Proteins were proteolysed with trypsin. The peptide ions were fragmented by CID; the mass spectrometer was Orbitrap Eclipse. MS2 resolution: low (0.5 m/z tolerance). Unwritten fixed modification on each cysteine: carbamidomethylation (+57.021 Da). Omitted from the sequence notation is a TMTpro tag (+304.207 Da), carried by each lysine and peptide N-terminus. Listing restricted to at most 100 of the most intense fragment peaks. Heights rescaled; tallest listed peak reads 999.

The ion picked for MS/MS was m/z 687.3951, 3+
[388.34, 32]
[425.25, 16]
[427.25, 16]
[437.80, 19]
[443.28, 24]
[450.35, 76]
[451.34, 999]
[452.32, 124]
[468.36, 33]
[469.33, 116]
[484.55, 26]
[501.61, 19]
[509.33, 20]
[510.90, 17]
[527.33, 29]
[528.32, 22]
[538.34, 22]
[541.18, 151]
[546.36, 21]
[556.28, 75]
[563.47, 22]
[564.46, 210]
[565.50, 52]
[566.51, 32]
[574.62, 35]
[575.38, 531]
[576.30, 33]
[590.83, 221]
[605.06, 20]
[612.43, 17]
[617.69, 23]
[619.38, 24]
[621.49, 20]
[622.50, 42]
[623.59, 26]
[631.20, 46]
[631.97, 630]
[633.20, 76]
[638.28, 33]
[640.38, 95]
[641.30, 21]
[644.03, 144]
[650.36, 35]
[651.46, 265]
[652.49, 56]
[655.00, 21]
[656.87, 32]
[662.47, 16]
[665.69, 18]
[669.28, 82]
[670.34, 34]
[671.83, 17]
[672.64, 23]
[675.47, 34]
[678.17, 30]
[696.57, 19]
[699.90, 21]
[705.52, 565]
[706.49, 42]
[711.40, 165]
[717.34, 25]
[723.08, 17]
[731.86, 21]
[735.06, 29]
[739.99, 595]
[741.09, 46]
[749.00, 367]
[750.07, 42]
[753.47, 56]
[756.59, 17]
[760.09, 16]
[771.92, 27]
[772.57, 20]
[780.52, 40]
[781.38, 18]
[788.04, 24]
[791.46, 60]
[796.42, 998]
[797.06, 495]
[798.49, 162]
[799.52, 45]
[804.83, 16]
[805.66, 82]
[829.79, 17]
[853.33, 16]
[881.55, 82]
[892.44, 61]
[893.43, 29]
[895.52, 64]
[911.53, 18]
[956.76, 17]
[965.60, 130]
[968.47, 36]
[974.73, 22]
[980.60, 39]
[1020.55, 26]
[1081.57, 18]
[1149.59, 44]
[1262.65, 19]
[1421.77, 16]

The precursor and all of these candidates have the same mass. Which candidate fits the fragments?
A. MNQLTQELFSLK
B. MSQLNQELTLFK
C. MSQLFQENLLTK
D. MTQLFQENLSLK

Choice A, MNQLTQELFSLK.

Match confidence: 99%
Annotated peaks:
- 451.34: y1
- 796.42: b11-H2O²⁺
- 631.97: b8²⁺
- 739.99: b10-H2O²⁺
- 705.52: b9²⁺
- 575.38: b7²⁺
- 749.00: b10²⁺
- 651.46: y3
- 564.46: y2
- 798.49: y4
- 452.32: y1 iso1
- 805.66: b11²⁺
- 892.44: b5
- 791.46: b4
- 652.49: y3 iso1
- 565.50: y2 iso1
- 799.52: y4 iso1
- 1149.59: b7
- 780.52: y4-H2O
- 650.36: a3
- 893.43: b5 iso1
- 1020.55: b6
- 546.36: y2-H2O
- 781.38: y4-H2O iso1